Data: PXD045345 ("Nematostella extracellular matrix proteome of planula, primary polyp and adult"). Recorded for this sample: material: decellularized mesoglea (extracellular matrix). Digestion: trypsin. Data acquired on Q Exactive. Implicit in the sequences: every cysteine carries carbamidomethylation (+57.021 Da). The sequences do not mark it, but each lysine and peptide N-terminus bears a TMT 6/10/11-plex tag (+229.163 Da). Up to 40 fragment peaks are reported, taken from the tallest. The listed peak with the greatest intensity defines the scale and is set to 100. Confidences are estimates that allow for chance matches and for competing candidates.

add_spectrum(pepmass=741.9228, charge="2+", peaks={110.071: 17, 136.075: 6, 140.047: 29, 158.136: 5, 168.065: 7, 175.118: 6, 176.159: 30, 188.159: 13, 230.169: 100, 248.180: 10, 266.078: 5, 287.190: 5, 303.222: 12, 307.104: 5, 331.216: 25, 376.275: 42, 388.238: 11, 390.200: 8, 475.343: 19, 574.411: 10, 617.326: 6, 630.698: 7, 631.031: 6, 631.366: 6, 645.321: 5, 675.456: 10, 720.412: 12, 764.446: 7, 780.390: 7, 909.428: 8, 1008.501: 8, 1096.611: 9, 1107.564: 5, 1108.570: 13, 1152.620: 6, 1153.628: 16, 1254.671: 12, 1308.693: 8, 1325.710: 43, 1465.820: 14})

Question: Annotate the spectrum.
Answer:
ion	m/z
imm(Y)	136.075
intact tag	230.169
a1	303.222
b1	331.216
y1	376.275
b2	388.238
y2	475.343
y3	574.411
a4	617.326
b4	645.321
y4	675.456
b6	909.428
b7	1008.501
b8	1107.564
y8	1152.620

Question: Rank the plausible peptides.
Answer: TGPCYTVVK 99%

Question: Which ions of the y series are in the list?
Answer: y1, y2, y3, y4 and y8.

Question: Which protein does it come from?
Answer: EGF-like domain-containing protein (NEMVEDRAFT_v1g24372, A7SBY7), residues 129 to 137.